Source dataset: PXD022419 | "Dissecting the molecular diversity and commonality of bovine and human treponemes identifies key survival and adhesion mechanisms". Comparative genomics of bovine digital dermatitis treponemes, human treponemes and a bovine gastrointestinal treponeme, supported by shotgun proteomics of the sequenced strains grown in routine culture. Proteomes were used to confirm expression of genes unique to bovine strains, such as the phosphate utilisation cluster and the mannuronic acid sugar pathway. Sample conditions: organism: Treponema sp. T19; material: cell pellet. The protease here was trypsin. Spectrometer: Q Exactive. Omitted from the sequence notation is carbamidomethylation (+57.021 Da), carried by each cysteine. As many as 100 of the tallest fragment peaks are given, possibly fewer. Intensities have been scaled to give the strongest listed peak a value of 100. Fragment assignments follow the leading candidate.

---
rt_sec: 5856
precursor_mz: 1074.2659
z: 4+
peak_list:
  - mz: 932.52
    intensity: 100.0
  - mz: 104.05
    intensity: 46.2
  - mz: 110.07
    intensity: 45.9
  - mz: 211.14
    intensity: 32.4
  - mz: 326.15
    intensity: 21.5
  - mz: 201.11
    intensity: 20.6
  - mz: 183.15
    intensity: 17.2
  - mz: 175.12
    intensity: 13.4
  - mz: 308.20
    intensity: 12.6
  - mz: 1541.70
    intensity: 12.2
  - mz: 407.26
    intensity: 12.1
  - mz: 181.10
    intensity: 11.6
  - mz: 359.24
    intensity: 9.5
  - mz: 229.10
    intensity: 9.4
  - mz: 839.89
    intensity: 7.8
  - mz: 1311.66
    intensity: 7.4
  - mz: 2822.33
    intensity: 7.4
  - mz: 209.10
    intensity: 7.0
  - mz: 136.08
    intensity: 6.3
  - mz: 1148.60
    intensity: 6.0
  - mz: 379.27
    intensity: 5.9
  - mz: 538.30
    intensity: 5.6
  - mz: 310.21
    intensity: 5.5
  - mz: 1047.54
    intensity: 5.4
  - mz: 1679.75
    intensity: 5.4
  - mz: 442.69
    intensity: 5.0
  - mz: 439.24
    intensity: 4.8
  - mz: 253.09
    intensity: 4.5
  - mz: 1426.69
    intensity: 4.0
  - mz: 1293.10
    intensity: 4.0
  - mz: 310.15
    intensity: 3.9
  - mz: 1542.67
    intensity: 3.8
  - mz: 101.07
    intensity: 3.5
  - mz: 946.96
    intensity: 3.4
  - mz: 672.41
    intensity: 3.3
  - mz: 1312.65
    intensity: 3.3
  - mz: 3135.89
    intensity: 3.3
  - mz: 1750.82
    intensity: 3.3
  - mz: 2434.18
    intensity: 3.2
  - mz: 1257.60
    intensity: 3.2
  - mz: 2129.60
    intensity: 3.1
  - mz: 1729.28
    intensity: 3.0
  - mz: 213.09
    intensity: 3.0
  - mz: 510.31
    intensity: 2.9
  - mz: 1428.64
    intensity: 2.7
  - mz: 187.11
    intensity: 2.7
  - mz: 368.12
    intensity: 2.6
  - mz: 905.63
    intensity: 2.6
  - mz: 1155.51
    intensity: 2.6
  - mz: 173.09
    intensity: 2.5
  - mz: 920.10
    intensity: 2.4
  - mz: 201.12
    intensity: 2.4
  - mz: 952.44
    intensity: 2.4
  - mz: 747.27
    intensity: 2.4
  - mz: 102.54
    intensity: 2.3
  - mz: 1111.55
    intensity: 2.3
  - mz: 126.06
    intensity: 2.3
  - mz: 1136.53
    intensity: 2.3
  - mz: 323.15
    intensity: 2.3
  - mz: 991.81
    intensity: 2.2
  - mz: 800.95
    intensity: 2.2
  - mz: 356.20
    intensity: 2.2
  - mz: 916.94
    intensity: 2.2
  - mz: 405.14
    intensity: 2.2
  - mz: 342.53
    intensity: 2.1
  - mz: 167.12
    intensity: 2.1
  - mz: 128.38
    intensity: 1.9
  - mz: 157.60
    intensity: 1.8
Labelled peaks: 175.12: y1; 359.24: y3; 672.41: y6; 932.52: y8; 1047.54: y9; 1148.60: y10; 1311.66: y11; 1426.69: y12; 1541.70: y13; 839.89: y14^2+; 2822.33: y25; 229.10: b2; 326.15: b3; 439.24: b4; 538.30: b5; 916.94: y16-18^2+; 201.11: a2; 510.31: a5; 173.09: internal TA; 183.15: internal PL-28; 187.11: internal VS; 201.12: internal VT; 209.10: internal HA; 211.14: internal PL; 213.09: internal DP; 253.09: internal HD; 308.20: internal PPL; 310.15: internal THA; 310.21: internal PLV; 368.12: internal HDD; 407.26: internal PPLV; 101.07: imm Q; 104.05: imm M; 110.07: imm H; 136.08: imm Y
Candidate peptides:
#1 MPPLVTAQTGMDVMTHAIEAYVSTAHDDYTDPYALEAIR [90%]
Modifications: none; Calculated mass: 4293.0068 Da; Precursor mass error: +6.4 ppm; Bond coverage: 15 of 38; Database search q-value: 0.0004; Protein match: Alcohol dehydrogenase iron-type/glycerol dehydrogenase GldA domain-containing protein (HMPREF9195_01532, A0AA87TG55); Position in protein: 182-220; Measured neutral mass: 4293.034 Da; Order not fixed by the main ion series: M1-P2, T6-M14, T15-A25, P32-Y33, A34-E36, A37-I38